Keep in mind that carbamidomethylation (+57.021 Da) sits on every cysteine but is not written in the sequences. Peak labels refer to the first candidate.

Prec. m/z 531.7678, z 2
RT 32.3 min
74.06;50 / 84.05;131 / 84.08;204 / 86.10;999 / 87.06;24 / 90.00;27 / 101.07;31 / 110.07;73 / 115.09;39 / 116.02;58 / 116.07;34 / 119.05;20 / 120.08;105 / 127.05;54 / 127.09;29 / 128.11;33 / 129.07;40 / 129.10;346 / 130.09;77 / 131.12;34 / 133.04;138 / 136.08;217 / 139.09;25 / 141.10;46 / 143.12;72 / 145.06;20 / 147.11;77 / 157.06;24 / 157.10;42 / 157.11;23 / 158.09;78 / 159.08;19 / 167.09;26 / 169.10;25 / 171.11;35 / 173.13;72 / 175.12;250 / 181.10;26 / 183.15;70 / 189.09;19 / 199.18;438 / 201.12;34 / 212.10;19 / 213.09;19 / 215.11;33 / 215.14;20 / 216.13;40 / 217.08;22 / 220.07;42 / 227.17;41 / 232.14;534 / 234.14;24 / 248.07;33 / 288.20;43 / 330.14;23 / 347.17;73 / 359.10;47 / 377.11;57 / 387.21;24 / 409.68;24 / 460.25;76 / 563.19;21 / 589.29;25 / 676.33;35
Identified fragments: 86.10 is imm(L/I) | 232.14 is y2 | 199.18 is a2 | 175.12 is y1 | 133.04 is imm(C(cam)) | 84.05 is imm(E-H2O) | 158.09 is y1-NH3 | 460.25 is y4 | 347.17 is y3 | 377.11 is CSE internal | 359.10 is CSE-H2O internal | 220.07 is CS-CO internal | 227.17 is b2 | 676.33 is y6 | 248.07 is CS internal | 215.11 is y2-NH3 | 589.29 is y5 | 409.68 is y7-H2O++ | 387.21 is b3 | 157.11 is y1-H2O | 330.14 is y3-NH3 | 217.08 is SE internal | 189.09 is SE-CO internal
Peptide call: LICSELN[Deamidated]GR
Certainty: 99%
PTMs: deamidation on N7; Monoisotopic mass: 1061.5175 Da; Precursor mass error: +3.3 ppm; Backbone bonds with an ion: 7 of 8; Source protein: Calsyntenin-1 (CLSTN1, O94985); Location: 792-800; Protein's organism: Homo sapiens; Observed mass: 1061.521 Da; Order not shown by the fragments: none

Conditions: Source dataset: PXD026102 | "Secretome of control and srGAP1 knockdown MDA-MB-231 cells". The sample material stems from Homo sapiens. Conditions of this sample: strain: MDA-MB-231; material: conditioned medium (secretome); health: breast cancer; time: 48 h conditioning. Cleaved with trypsin. The mass spectrometer used for acquisition was Q Exactive HF.